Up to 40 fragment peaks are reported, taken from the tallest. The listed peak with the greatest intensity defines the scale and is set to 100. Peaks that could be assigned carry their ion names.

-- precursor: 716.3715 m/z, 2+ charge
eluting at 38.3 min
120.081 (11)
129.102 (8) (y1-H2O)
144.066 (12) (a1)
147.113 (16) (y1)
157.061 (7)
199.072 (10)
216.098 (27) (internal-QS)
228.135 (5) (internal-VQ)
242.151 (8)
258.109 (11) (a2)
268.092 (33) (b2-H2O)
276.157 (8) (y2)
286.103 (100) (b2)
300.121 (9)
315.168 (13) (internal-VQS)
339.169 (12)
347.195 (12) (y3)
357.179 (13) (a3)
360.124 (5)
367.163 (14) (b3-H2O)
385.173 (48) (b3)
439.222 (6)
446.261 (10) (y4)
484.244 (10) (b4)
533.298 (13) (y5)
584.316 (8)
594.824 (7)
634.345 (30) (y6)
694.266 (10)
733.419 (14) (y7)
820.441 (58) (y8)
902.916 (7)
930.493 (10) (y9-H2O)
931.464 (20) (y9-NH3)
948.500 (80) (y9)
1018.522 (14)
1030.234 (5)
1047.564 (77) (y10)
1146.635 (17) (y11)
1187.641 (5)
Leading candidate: [Acetyl]-ENVVQSVTSVAEK - confident, 99%
Elemental formula: C60H102N16O24; Monoisotopic mass: 1430.7253 Da; Mass error: +2.2 ppm; Backbone bonds with an ion: 11 of 12; Source protein: Gamma-synuclein (SNCG, O76070); Location: 46-58; Organism: Homo sapiens

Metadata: The sample was prepared from Homo sapiens. The proteins had been digested by trypsin. Ion dissociation was performed by HCD.